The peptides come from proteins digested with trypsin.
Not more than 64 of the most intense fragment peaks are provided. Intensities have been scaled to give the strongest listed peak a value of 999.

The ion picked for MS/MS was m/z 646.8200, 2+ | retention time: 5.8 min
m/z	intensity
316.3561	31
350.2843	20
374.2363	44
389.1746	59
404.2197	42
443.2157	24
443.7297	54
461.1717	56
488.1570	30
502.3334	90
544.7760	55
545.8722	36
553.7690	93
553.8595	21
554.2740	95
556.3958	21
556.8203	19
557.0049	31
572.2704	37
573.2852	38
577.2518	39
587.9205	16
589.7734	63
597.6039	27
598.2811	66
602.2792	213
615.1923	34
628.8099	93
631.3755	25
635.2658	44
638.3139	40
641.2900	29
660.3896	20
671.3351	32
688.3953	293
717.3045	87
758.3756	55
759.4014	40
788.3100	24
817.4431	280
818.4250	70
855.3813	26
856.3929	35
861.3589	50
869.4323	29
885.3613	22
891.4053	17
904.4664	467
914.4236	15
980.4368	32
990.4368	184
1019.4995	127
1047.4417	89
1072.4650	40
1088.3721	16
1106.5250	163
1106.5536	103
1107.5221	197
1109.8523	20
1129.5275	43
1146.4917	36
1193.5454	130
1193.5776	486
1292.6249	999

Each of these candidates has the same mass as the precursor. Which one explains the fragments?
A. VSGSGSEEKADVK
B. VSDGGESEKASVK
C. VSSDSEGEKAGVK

Selected: C, VSSDSEGEKAGVK. How many b and y ions does each candidate match? 5 for A, 4 for B and 12 for C.

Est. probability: 99%
Annotated peaks:
m/z 374.2363: y4
m/z 443.7297: y9-H2O^2+
m/z 502.3334: y5
m/z 553.7690: y11^2+
m/z 554.2740: y11^2+ iso1
m/z 631.3755: y6
m/z 638.3139: precursor-NH3^2+
m/z 688.3953: y7
m/z 817.4431: y8
m/z 904.4664: y9
m/z 990.4368: b10
m/z 1019.4995: y10
m/z 1047.4417: b11
m/z 1106.5250: y11
m/z 1107.5221: y11 iso1
m/z 1193.5776: y12
m/z 1292.6249: precursor